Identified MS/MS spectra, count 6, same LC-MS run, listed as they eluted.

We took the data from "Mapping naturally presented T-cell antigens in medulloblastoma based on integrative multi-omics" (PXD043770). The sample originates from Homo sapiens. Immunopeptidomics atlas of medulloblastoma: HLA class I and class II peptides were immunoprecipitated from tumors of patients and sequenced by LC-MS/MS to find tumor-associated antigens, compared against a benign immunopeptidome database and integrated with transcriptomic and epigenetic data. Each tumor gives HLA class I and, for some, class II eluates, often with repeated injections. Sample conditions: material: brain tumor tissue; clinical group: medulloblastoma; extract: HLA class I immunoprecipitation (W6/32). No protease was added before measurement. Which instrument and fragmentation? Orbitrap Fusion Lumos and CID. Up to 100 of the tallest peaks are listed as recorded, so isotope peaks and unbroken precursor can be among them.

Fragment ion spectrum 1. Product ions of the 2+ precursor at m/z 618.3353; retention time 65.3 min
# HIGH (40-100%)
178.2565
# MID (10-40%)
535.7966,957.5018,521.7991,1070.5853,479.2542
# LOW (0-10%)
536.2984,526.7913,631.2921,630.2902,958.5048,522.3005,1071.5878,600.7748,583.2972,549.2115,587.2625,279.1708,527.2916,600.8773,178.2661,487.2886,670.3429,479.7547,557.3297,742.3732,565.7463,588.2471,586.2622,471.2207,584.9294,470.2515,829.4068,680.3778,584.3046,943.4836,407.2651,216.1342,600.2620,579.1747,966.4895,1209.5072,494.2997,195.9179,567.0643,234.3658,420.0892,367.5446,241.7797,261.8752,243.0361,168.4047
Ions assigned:
| m/z | ion |
|---|---|
| 279.1708 | y2 |
| 407.2651 | y3 |
| 494.2997 | y4 |
| 471.2207 | b5 |
| 742.3732 | b8 |
| 829.4068 | b9 |
| 957.5018 | b10 |
| 479.2542 | b10 2+ |
| 1070.5853 | b11 |
| 535.7966 | b11 2+ |
| 470.2515 | b10-H2O 2+ |
| 526.7913 | b11-H2O 2+ |
| 479.7547 | b10 2+ iso1 |
| 527.2916 | b11-H2O 2+ iso1 |
| 536.2984 | b11 2+ iso1 |
| 958.5048 | b10 iso1 |
| 1071.5878 | b11 iso1 |
Top candidate: GVDAQGTLSKIF (90%)
Modified residues: none | Share of listed intensity explained: 38% | Species: Homo sapiens

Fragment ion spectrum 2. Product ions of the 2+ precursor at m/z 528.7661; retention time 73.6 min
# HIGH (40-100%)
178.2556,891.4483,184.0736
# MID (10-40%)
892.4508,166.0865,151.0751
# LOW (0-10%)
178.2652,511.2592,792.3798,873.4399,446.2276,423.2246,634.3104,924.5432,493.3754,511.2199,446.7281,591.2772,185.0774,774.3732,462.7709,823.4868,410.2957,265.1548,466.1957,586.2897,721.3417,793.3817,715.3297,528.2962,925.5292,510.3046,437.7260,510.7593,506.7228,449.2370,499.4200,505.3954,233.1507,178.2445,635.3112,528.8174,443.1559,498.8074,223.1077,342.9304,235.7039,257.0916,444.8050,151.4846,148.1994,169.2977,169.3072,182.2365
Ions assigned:
| m/z | ion |
|---|---|
| 166.0865 | y1 |
| 265.1548 | y2 |
| 423.2246 | y4 |
| 586.2897 | y5 |
| 715.3297 | y6 |
| 634.3104 | b5 |
| 721.3417 | b6 |
| 792.3798 | b7 |
| 891.4483 | b8 |
| 774.3732 | b7-H2O |
| 873.4399 | b8-H2O |
| 635.3112 | b5 iso1 |
| 793.3817 | b7 iso1 |
| 892.4508 | b8 iso1 |
Top candidate: EVIEYSAVF (99%)
Modified residues: none | Share of listed intensity explained: 35% | Species: Homo sapiens

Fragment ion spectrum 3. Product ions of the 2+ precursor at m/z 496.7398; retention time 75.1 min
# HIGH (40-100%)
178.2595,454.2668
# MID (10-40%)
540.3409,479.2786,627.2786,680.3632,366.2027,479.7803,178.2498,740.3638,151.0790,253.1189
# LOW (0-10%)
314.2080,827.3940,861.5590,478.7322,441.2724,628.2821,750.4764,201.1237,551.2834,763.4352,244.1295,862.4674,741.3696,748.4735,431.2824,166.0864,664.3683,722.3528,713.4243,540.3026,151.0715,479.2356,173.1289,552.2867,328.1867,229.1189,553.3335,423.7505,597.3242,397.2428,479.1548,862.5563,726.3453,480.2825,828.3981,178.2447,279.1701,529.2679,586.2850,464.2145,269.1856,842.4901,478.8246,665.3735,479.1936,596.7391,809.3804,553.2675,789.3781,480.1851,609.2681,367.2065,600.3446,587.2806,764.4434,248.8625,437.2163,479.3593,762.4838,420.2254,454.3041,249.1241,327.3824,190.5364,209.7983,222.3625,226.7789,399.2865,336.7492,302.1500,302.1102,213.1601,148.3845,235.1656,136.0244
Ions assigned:
| m/z | ion |
|---|---|
| 166.0864 | y1 |
| 253.1189 | y2 |
| 366.2027 | y3 |
| 529.2679 | y4 |
| 586.2850 | y5 |
| 249.1241 | b2 |
| 464.2145 | b5 |
| 627.2786 | b6 |
| 740.3638 | b7 |
| 827.3940 | b8 |
| 726.3453 | y7-H2O |
| 302.1500 | b3-H2O |
| 609.2681 | b6-H2O |
| 722.3528 | b7-H2O |
| 809.3804 | b8-H2O |
| 367.2065 | y3 iso1 |
| 628.2821 | b6 iso1 |
| 741.3696 | b7 iso1 |
| 828.3981 | b8 iso1 |
Top candidate: FTASGYLSF (99%)
Modified residues: none | Share of listed intensity explained: 22% | Species: Homo sapiens

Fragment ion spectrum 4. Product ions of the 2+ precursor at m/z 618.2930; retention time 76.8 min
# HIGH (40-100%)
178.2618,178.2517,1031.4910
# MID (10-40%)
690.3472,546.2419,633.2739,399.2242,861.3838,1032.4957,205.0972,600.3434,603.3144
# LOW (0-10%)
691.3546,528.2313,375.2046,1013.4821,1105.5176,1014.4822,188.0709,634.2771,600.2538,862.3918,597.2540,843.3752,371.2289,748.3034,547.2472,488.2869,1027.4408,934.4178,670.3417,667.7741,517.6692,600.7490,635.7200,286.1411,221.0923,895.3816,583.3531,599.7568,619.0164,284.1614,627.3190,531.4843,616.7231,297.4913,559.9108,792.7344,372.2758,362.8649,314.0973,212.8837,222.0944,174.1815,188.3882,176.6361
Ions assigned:
| m/z | ion |
|---|---|
| 205.0972 | y1 |
| 375.2046 | y3 |
| 488.2869 | y4 |
| 603.3144 | y5 |
| 690.3472 | y6 |
| 934.4178 | y8 |
| 546.2419 | b5 |
| 633.2739 | b6 |
| 748.3034 | b7 |
| 861.3838 | b8 |
| 1031.4910 | b10 |
| 284.1614 | b3-H2O |
| 528.2313 | b5-H2O |
| 843.3752 | b8-H2O |
| 1013.4821 | b10-H2O |
| 286.1411 | internal DIG |
| 399.2242 | internal DIGI |
| 547.2472 | b5 iso1 |
| 634.2771 | b6 iso1 |
| 691.3546 | y6 iso1 |
| 862.3918 | b8 iso1 |
| 1014.4822 | b10-H2O iso1 |
| 1032.4957 | b10 iso1 |
Top candidate: STIDESDIGIW (99%)
Modified residues: none | Share of listed intensity explained: 56% | Species: Homo sapiens

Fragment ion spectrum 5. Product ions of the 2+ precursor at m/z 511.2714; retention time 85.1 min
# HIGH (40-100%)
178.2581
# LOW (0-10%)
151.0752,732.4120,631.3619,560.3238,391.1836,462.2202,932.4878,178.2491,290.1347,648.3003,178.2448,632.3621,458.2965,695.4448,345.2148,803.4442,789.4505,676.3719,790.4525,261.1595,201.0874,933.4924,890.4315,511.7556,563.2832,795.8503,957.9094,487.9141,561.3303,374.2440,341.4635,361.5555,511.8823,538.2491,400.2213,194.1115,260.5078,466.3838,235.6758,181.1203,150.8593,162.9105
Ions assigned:
| m/z | ion |
|---|---|
| 290.1347 | y3 |
| 391.1836 | y4 |
| 462.2202 | y5 |
| 648.3003 | y6 |
| 261.1595 | b2 |
| 374.2440 | b3 |
| 560.3238 | b4 |
| 631.3619 | b5 |
| 732.4120 | b6 |
| 803.4442 | b7 |
| 932.4878 | b8 |
| 201.0874 | y2-H2O |
| 561.3303 | b4 iso1 |
| 632.3621 | b5 iso1 |
| 933.4924 | b8 iso1 |
Top candidate: FLLWATAEA (99%)
Modified residues: none | Share of listed intensity explained: 25% | Species: Homo sapiens

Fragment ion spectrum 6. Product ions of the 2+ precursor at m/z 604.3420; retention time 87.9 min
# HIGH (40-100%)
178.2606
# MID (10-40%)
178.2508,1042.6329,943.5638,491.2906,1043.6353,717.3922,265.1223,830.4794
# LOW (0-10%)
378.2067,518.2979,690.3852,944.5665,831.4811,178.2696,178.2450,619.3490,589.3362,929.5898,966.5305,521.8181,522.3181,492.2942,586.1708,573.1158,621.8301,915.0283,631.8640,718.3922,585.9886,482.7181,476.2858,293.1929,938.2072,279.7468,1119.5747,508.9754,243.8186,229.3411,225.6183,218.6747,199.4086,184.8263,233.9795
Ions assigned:
| m/z | ion |
|---|---|
| 265.1223 | y2 |
| 378.2067 | y3 |
| 491.2906 | y4 |
| 619.3490 | y5 |
| 690.3852 | y6 |
| 966.5305 | y8 |
| 518.2979 | b4 |
| 589.3362 | b5 |
| 717.3922 | b6 |
| 830.4794 | b7 |
| 943.5638 | b8 |
| 1042.6329 | b9 |
| 521.8181 | b9 2+ |
| 476.2858 | internal KYLA |
| 492.2942 | y4 iso1 |
| 522.3181 | b9 2+ iso1 |
| 718.3922 | b6 iso1 |
| 831.4811 | b7 iso1 |
| 944.5665 | b8 iso1 |
| 1043.6353 | b9 iso1 |
Top candidate: [Acetyl]-AKYLAQIIVM[Oxidation] (98%)
Modified residues: acetylation on the N-terminus and oxidation on M10 | Share of listed intensity explained: 48% | Species: Homo sapiens